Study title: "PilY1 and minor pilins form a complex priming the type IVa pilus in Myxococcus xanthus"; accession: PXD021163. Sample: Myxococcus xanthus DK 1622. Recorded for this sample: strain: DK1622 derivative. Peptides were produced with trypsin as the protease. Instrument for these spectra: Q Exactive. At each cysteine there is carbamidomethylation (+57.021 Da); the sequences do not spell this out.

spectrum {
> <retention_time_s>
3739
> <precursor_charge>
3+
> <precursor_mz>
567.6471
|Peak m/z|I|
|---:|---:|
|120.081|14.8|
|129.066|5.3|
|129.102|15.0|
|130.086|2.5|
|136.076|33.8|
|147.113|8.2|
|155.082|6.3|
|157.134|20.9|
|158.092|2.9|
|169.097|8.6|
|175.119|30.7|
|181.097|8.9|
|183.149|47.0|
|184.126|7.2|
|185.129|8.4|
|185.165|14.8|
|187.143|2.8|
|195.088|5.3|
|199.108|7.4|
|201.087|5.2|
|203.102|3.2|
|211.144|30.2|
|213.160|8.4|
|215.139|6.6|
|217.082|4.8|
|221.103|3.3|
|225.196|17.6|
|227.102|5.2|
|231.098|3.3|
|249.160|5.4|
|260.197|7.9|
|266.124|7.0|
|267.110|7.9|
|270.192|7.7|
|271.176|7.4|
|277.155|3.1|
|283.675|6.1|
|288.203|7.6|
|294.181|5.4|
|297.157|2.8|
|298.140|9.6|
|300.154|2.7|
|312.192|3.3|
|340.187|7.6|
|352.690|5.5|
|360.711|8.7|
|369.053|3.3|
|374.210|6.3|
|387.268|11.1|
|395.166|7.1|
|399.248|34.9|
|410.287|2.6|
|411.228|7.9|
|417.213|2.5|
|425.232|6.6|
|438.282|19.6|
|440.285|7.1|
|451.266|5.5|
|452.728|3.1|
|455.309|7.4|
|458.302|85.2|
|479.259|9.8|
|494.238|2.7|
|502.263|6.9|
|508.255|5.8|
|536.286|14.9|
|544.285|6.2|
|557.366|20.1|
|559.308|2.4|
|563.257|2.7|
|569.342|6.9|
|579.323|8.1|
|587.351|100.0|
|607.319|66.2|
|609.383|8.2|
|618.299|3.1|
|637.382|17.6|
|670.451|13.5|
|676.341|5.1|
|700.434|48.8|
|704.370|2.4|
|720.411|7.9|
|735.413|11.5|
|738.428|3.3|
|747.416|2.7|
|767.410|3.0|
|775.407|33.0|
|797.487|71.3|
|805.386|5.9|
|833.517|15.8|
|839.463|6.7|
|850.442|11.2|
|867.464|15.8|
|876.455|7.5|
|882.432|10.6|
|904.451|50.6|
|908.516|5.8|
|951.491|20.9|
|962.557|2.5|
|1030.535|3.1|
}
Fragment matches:
mz,ion
129.066,internal GA
158.092,y1-NH3
169.097,internal AP
175.119,y1
183.149,internal PL-CO
185.165,a2
195.088,internal HG
199.108,internal EP-CO
201.087,internal AE
211.144,internal PL
213.160,b2
227.102,internal EP
266.124,internal HGA
267.110,internal EH
271.176,y2-NH3
288.203,y2
294.181,y5 2+
297.157,internal GAPA
298.140,internal PAE
300.154,internal EAV
340.187,internal EPL
352.690,b7 2+
387.268,y3
395.166,internal EHGA
399.248,y7 2+
451.266,a4
452.728,b9 2+
479.259,b4
536.286,b5
569.342,y5-H2O
579.323,a6
587.351,y5
607.319,b6
700.434,y6
704.370,b7
747.416,a8
775.407,b8
797.487,y7
876.455,a9
904.451,b9
908.516,y8-H2O
Candidates:
1. VIEHGAPAEPLEAVLR [99%]
Modified residues: none
Elemental formula: C76H125N21O23
Precursor mass error: -3.7 ppm
Share of listed intensity explained: 56%
Protein: WD domain G-beta repeat/PBS lyase HEAT-like repeat protein (MXAN_0142, Q1DFZ8)
Protein's organism: Myxococcus xanthus
Stretches of unproven order: V1-I2, E3-H4, E12-A13
Probable co-eluting peptide: RLPAQATEYIVPTLK [z=3] - y1 147.113, y2 260.197, b2 270.192, b4 438.282, y5 557.366, b6 637.382, y6 670.451, b7 738.428, y7 833.517, b8 867.464, y8 962.557, b9 1030.535